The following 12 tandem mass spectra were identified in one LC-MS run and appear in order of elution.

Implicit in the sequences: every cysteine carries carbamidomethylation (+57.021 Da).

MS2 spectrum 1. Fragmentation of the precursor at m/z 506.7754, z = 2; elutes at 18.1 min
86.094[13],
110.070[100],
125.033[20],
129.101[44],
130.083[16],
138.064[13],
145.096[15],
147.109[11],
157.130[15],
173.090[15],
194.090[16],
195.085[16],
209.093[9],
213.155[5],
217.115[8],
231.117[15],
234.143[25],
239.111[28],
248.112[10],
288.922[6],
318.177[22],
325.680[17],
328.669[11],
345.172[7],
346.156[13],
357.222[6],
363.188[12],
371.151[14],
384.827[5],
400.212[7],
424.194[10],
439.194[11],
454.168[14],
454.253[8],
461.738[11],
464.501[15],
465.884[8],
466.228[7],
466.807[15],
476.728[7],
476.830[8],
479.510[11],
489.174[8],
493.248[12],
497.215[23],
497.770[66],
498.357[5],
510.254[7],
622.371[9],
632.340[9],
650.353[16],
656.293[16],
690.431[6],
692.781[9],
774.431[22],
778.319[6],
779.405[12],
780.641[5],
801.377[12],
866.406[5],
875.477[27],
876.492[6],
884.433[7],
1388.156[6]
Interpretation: HTANLIESK
Confidence in the match: 0.99
Alternatives: none
Modifications: none
Molecular formula: C43H73N13O15
Calculated monoisotopic mass: 1011.5349 Da
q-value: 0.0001
Protein: Uncharacterized protein (HFX_1293, I3R445)
Protein positions: 7-15
Assignments: 147.11 = y1, 234.14 = y2, 363.19 = y3, 774.43 = y7, 875.48 = y8, 239.11 = b2, 424.19 = b4, 650.35 = b6, 325.68 = b6^2, 779.41 = b7, 129.10 = y1-H2O, 130.08 = y1-NH3, 217.12 = y2-NH3, 345.17 = y3-H2O, 346.16 = y3-NH3, 632.34 = b6-H2O, 497.77 = prec-H2O^2, 145.10 = TA-CO internal, 173.09 = TA internal, 86.09 = immonium L/I, 110.07 = immonium H

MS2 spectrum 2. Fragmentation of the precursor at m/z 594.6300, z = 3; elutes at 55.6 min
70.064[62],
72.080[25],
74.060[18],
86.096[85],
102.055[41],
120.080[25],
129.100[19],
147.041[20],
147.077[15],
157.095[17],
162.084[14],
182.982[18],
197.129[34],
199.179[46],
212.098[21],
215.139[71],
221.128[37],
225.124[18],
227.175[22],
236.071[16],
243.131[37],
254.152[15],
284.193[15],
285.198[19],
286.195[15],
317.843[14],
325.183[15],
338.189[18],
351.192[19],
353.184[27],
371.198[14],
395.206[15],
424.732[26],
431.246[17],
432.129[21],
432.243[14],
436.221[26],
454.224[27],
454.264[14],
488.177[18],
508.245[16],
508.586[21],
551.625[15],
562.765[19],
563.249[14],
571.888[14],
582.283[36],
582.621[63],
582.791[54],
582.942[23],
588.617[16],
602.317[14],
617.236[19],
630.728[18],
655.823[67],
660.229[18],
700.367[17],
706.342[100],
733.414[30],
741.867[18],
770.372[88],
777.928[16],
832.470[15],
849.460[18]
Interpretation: ELGATFADEPEKVYGR
Confidence in the match: 0.90
Alternatives: none
Modifications: none
Molecular formula: C79H120N20O27
Calculated monoisotopic mass: 1780.8632 Da
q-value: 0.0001
Protein: Small ribosomal subunit protein eS1 (rps3AR, I3R3R3)
Protein positions: 28-43
Assignments: 395.21 = y3, 424.73 = y7^2, 582.28 = y10^2, 655.82 = y11^2, 706.34 = y12^2, 741.87 = y13^2, 770.37 = y14^2, 243.13 = b2, 371.20 = b4, 225.12 = b2-H2O, 353.18 = b4-H2O, 454.22 = b5-H2O, 102.06 = a1, 215.14 = a2, 588.62 = prec-H2O^3, 454.26 = PEKV internal, 70.06 = immonium P, 72.08 = immonium V, 74.06 = immonium T, 86.10 = immonium L/I, 120.08 = immonium F

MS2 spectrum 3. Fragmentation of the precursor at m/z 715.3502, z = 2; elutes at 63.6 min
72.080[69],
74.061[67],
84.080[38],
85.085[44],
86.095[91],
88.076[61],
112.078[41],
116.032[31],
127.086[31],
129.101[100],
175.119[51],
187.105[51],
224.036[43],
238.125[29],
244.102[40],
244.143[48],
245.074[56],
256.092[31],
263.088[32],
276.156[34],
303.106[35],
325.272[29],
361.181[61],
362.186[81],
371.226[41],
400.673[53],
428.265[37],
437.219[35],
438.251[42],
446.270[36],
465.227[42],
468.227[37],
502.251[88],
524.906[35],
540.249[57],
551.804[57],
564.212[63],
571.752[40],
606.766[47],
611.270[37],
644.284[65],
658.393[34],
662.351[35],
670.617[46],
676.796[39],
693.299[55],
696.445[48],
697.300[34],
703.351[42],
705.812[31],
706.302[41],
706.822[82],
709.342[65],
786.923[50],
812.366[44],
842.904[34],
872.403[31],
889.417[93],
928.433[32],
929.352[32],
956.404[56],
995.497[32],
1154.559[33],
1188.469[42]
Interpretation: KLGFGDYFPEEK
Confidence in the match: 0.90
Alternatives: none
Modifications: none
Molecular formula: C68H96N14O20
Calculated monoisotopic mass: 1428.6925 Da
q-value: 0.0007
Protein: Dimethyl sulfoxide reductase (dmsA, I3R6N6)
Protein positions: 594-605
Assignments: 276.16 = y2, 502.25 = y4, 812.37 = y6, 446.27 = b4, 1154.56 = b10, 129.10 = y1-H2O, 428.27 = b4-H2O, 84.08 = immonium K-NH3, 86.10 = immonium L/I

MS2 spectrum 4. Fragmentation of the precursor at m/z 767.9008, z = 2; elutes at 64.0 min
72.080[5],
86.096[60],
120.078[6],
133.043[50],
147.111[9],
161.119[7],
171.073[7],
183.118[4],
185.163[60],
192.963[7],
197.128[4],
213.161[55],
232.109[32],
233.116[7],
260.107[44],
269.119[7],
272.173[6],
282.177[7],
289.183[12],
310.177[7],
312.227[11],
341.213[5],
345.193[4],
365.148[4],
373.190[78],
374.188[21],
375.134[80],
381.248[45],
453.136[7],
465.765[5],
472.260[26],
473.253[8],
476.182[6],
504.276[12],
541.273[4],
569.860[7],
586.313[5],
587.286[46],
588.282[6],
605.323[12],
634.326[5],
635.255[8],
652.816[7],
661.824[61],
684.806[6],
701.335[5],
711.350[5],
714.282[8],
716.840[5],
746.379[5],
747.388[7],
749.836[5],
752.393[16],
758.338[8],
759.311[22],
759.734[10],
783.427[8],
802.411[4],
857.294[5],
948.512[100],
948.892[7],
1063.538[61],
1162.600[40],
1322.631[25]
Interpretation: LVCVDPVFTNTAAK
Confidence in the match: 0.99
Alternatives: none
Modifications: only the fixed ones
Molecular formula: C68H111N17O21S
Calculated monoisotopic mass: 1533.7861 Da
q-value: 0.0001
Assignments: 147.11 = y1, 289.18 = y3, 504.28 = y5, 605.32 = y6, 752.39 = y7, 948.51 = y9, 1063.54 = y10, 1162.60 = y11, 1322.63 = y12, 661.82 = y12^2, 711.35 = y13^2, 213.16 = b2, 373.19 = b3, 472.26 = b4, 587.29 = b5, 652.82 = y12-H2O^2, 185.16 = a2, 345.19 = a3, 197.13 = PV internal, 232.11 = VC-CO internal, 260.11 = VC internal, 375.13 = CVD internal, 72.08 = immonium V, 86.10 = immonium L/I, 133.04 = immonium C(cam)

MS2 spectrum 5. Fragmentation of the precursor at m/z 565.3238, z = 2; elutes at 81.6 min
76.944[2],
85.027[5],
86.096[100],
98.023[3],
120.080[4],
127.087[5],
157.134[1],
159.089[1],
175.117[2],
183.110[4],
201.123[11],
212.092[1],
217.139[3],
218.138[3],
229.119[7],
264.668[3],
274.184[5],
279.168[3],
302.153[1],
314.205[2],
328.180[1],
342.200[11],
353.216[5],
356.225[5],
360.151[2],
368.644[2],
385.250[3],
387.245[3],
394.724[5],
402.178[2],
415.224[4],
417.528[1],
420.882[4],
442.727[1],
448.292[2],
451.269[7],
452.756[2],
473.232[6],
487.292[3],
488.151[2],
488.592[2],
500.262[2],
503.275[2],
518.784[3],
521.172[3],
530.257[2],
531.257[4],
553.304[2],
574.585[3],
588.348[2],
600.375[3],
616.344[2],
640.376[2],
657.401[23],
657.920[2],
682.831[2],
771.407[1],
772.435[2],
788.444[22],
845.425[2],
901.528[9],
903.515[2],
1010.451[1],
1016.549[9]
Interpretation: IDIMGINVVR
Confidence in the match: 0.99
Alternatives: none
Modifications: none
Molecular formula: C49H88N14O14S
Calculated monoisotopic mass: 1128.6325 Da
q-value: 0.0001
Assignments: 175.12 = y1, 274.18 = y2, 487.29 = y4, 600.38 = y5, 657.40 = y6, 788.44 = y7, 394.72 = y7^2, 901.53 = y8, 451.27 = y8^2, 1016.55 = y9, 229.12 = b2, 342.20 = b3, 473.23 = b4, 530.26 = b5, 356.23 = y3-NH3, 640.38 = y6-NH3, 771.41 = y7-NH3, 500.26 = y9-NH3^2, 201.12 = a2, 314.21 = a3, 302.15 = IMG internal, 86.10 = immonium L/I

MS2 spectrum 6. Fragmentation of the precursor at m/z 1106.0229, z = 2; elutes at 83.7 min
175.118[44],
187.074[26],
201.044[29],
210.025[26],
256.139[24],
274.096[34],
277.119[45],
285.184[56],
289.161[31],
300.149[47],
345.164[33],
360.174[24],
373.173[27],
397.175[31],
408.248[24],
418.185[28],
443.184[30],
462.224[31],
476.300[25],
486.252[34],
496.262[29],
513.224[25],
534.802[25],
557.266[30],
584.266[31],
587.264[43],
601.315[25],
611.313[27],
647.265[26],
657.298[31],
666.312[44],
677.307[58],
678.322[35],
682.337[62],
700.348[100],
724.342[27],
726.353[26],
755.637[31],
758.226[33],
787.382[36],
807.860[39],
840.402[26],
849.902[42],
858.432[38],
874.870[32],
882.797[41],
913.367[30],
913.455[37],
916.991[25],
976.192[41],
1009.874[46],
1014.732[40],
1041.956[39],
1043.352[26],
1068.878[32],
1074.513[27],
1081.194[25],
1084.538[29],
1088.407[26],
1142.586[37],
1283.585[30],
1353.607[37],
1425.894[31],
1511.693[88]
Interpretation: ADSVLDVSAAYDIVDSQTGER
Confidence in the match: 0.90
Alternatives: none
Modifications: none
Molecular formula: C92H147N25O38
Calculated monoisotopic mass: 2210.0339 Da
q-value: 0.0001
Protein: Uncharacterized protein (HFX_1950, I3R5Y6)
Protein positions: 58-78
Assignments: 175.12 = y1, 462.22 = y4, 1353.61 = y12, 677.31 = y12^2, 1511.69 = y14, 187.07 = b2, 373.17 = b4, 486.25 = b5, 700.35 = b7, 787.38 = b8, 858.43 = b9, 682.34 = b7-H2O, 840.40 = b9-H2O, 1074.51 = b11-H2O

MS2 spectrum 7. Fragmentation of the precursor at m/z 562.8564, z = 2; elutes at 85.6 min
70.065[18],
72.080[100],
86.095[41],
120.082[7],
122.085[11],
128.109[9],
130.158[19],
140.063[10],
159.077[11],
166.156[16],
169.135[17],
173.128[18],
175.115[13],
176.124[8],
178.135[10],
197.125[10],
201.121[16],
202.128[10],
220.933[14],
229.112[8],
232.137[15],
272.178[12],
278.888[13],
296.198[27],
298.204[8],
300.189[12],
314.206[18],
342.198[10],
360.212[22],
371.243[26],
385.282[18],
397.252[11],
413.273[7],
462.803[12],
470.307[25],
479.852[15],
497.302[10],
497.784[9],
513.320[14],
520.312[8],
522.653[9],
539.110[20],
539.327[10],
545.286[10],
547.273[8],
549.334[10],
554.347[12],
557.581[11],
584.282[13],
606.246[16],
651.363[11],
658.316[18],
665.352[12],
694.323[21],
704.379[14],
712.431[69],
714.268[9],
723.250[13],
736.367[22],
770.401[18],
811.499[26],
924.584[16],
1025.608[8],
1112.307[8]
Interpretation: VTLVELVVPR
Confidence in the match: 0.99
Alternatives: none
Modifications: none
Molecular formula: C52H93N13O14
Calculated monoisotopic mass: 1123.6965 Da
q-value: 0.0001
Protein: Potassium transporter TrkA (tp27, I3R1K5)
Protein positions: 320-329
Assignments: 371.24 = y3, 470.31 = y4, 712.43 = y6, 811.50 = y7, 924.58 = y8, 462.80 = y8^2, 513.32 = y9^2, 201.12 = b2, 314.21 = b3, 413.27 = b4, 397.25 = y7-H2O^2, 296.20 = b3-H2O, 173.13 = a2, 385.28 = a4, 554.35 = prec-NH3^2, 342.20 = LVE internal, 70.07 = immonium P, 72.08 = immonium V, 86.10 = immonium L/I

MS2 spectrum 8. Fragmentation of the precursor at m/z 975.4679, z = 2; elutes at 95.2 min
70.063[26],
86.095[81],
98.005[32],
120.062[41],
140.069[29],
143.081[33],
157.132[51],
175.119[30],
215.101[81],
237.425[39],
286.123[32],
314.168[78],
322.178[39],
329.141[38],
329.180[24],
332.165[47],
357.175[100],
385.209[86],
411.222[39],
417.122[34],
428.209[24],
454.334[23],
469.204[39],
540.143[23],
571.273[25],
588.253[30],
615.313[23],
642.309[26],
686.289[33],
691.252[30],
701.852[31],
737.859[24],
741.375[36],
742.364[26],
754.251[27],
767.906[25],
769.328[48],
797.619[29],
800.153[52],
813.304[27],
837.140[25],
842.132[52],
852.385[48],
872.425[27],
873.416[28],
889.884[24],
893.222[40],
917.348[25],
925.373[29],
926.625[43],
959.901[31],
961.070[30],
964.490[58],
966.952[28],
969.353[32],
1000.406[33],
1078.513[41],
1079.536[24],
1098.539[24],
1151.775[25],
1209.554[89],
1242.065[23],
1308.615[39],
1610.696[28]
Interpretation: DVVAADAVMNIDDDALFR
Confidence in the match: 0.99
Alternatives: none
Modifications: none
Molecular formula: C83H132N22O30S
Calculated monoisotopic mass: 1948.9200 Da
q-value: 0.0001
Protein: Succinate--CoA ligase [ADP-forming] subunit beta (sucC, I3R7E5)
Protein positions: 200-217
Assignments: 175.12 = y1, 964.49 = y8, 1078.51 = y9, 1209.55 = y10, 1308.62 = y11, 215.10 = b2, 314.17 = b3, 385.21 = b4, 571.27 = b6, 642.31 = b7, 741.38 = b8, 872.43 = b9, 966.95 = prec-NH3^2, 357.18 = VAAD internal, 417.12 = DDDA internal, 86.10 = immonium L/I

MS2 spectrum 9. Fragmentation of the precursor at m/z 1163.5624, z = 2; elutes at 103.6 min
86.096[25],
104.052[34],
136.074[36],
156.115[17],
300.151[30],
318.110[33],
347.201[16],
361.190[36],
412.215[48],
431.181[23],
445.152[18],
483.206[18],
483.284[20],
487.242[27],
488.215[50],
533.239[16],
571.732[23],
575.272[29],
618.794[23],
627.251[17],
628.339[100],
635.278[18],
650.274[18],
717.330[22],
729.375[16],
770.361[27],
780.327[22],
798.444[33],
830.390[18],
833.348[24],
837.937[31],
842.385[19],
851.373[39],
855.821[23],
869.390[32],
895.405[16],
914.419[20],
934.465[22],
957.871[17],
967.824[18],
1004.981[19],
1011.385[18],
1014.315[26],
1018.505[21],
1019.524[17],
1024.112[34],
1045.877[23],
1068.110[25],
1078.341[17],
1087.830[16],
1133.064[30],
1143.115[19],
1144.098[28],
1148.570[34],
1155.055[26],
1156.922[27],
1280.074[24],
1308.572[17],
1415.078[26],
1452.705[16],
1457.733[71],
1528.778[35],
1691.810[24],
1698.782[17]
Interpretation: MGELGFYAPNLDGYGLPGLGER
Confidence in the match: 0.90
Alternatives: none
Modifications: none
Molecular formula: C105H156N26O32S
Calculated monoisotopic mass: 2325.1100 Da
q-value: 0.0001
Protein: glutaryl-CoA dehydrogenase (ETF) (acd_1, I3R142)
Protein positions: 51-72
Assignments: 628.34 = y6, 798.44 = y8, 1457.73 = y14, 729.38 = y14^2, 1528.78 = y15, 1691.81 = y16, 318.11 = b3, 488.22 = b5, 635.28 = b6, 869.39 = b8, 1308.57 = b12, 1698.78 = b16, 780.33 = b7-H2O, 851.37 = b8-H2O, 1155.06 = prec-NH3^2, 86.10 = immonium L/I, 104.05 = immonium M, 136.07 = immonium Y

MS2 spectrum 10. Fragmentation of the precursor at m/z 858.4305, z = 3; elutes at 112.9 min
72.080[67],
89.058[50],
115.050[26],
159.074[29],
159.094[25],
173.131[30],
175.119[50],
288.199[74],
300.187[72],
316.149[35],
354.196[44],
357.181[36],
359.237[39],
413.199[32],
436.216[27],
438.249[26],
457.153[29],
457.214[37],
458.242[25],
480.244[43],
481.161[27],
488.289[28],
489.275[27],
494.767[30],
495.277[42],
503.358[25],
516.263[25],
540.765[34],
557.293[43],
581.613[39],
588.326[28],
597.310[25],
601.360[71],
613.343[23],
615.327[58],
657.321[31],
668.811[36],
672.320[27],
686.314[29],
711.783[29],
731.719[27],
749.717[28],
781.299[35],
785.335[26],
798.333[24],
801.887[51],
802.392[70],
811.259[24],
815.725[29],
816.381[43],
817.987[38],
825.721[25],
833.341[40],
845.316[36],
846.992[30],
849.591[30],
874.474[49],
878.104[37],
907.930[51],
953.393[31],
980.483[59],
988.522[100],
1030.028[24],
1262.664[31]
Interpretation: SLVTDVGLADPEDSSVNCLLEALR
Confidence in the match: 0.90
Alternatives: none
Modifications: only the fixed ones
Molecular formula: C108H181N29O41S
Calculated monoisotopic mass: 2572.2690 Da
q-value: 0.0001
Protein: DUF373 family protein (HFX_0856, I3R2W7)
Protein positions: 32-55
Assignments: 175.12 = y1, 288.20 = y2, 359.24 = y3, 488.29 = y4, 601.36 = y5, 874.47 = y7, 988.52 = y8, 494.77 = y8^2, 801.89 = y14^2, 300.19 = b3, 516.26 = b5, 615.33 = b6, 597.31 = b6-H2O, 173.13 = a2, 316.15 = VTD internal, 457.15 = DPED internal, 72.08 = immonium V, 802.39 = y14^2+i

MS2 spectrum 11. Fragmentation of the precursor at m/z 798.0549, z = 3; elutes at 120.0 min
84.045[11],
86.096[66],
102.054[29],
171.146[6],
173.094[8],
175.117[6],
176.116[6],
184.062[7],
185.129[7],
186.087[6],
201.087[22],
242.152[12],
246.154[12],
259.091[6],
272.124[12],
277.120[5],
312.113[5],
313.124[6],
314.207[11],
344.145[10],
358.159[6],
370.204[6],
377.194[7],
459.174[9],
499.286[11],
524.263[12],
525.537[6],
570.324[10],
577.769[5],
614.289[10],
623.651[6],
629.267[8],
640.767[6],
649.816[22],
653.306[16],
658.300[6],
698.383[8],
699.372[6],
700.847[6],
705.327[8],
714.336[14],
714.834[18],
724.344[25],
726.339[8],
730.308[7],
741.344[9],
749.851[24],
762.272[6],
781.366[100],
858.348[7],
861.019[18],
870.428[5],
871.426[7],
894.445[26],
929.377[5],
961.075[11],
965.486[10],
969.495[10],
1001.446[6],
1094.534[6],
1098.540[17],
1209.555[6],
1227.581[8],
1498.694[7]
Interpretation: SLLGQAQGDVEEAEALGAEFMAR
Confidence in the match: 0.99
Alternatives: none
Modifications: none
Molecular formula: C101H162N28O37S
Calculated monoisotopic mass: 2391.1376 Da
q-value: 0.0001
Protein: Small ribosomal subunit protein uS4 (rpsD, I3R8A8)
Protein positions: 56-78
Assignments: 175.12 = y1, 246.15 = y2, 377.19 = y3, 524.26 = y4, 653.31 = y5, 724.34 = y6, 781.37 = y7, 894.45 = y8, 965.49 = y9, 1094.53 = y10, 314.21 = b3, 499.29 = b5, 570.32 = b6, 698.38 = b7, 870.43 = b9, 969.50 = b10, 1098.54 = b11, 1227.58 = b12, 1498.69 = b15, 185.13 = AL internal, 186.09 = GQ internal, 201.09 = EA internal, 259.09 = EE internal, 272.12 = GDV internal, 344.15 = DVE internal, 358.16 = VEE internal, 459.17 = EEAE internal, 84.05 = immonium E-H2O, 86.10 = immonium L/I, 102.05 = immonium E

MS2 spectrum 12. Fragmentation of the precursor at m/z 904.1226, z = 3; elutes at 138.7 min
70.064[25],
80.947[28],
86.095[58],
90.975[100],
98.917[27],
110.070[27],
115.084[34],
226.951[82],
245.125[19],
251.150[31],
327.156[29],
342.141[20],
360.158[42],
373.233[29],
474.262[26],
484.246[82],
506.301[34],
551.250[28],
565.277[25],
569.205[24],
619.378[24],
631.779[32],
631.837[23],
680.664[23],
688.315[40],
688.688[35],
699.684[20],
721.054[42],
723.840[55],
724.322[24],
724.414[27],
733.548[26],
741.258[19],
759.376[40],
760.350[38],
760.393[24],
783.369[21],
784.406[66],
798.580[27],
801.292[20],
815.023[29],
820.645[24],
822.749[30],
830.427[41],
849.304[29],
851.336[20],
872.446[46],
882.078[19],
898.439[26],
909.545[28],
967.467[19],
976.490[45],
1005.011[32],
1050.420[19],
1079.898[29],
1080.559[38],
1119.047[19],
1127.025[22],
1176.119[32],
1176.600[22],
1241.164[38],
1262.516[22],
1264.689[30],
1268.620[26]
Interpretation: FPDPSCNPYLALAALIHAGLDGIER
Confidence in the match: 0.90
Alternatives: none
Modifications: only the fixed ones
Molecular formula: C122H188N32O36S
Calculated monoisotopic mass: 2709.3585 Da
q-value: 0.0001
Protein: Glutamine synthetase 3 (glnA3, I3R176)
Protein positions: 348-372
Assignments: 474.26 = y4, 830.43 = y8, 484.25 = y9^2, 1080.56 = y10, 1264.69 = y12, 1176.12 = y22^2, 784.41 = y22^3, 822.75 = y23^3, 245.13 = b2, 360.16 = b3, 1262.52 = b11, 976.49 = b18^2, 1005.01 = b19^2, 1119.05 = b21^2, 1268.62 = b24^2, 342.14 = b3-H2O, 801.29 = b7-NH3, 967.47 = b18-H2O^2, 898.44 = prec-NH3^3, 70.06 = immonium P, 86.10 = immonium L/I, 110.07 = immonium H

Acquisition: In terms of species, the sample is from Haloferax mediterranei ATCC 33500. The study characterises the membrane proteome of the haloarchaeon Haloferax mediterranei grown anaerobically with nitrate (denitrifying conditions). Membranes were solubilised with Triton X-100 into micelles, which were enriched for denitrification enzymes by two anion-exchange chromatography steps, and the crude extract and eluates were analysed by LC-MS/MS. Experimental condition: strain: R-4 (ATCC 33500); material: membrane fraction (detergent micelles); genotype: wild type; treatment: anaerobic with 50 mM nitrate (denitrifying); time: 6 days anaerobic incubation; medium: 20% salt water with 0.5% yeast extract; extract: Triton X-100 solubilised membrane proteins; method: reversed-phase peptide LC, positive ESI QTOF, Auto MS/MS. Digestion protease: trypsin. Fragmented using CID.